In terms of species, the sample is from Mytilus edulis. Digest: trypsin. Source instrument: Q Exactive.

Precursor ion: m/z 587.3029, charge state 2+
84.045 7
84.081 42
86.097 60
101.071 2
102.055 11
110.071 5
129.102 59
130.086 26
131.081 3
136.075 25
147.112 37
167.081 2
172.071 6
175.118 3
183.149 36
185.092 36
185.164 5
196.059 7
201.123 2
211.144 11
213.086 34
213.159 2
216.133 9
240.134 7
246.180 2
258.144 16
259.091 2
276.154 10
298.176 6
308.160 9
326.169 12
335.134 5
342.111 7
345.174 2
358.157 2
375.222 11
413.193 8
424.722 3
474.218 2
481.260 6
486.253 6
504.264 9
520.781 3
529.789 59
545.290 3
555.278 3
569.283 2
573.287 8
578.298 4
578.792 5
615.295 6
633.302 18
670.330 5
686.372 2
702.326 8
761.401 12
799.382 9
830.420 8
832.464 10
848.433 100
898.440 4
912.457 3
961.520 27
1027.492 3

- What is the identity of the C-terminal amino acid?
  K (lysine).

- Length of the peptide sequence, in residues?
  The peptide is 10 residues long.

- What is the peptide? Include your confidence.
  DPISKEEVEK
Reliability: confident

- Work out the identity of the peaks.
  84.045: imm(E-H2O) | 84.081: imm(K-NH3) | 86.097: imm(L/I) | 102.055: imm(E) | 129.102: y1-H2O | 130.086: y1-NH3 | 147.112: y1 | 183.149: internal PI-CO | 185.092: a2 | 201.123: internal IS | 211.144: internal PI | 213.086: b2 | 216.133: internal SK | 258.144: y2-H2O | 259.091: internal EE | 276.154: y2 | 298.176: a3 | 308.160: b3-H2O | 326.169: b3 | 345.174: internal SKE | 358.157: internal EEV | 375.222: y3 | 424.722: y7^2 | 474.218: internal SKEE | 481.260: y8^2 | 486.253: y4-H2O | 504.264: y4 | 520.781: y9-H2O^2 | 529.789: y9^2 | 578.298: precursor-H2O^2 | 578.792: precursor-NH3^2 | 615.295: y5-H2O | 633.302: y5 | 761.401: y6 | 799.382: b7 | 830.420: y7-H2O | 848.433: y7 | 898.440: b8 | 961.520: y8 | 1027.492: b9

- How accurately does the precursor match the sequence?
  The calculated m/z equals 587.3035; accordingly, the error equals -1.1 ppm.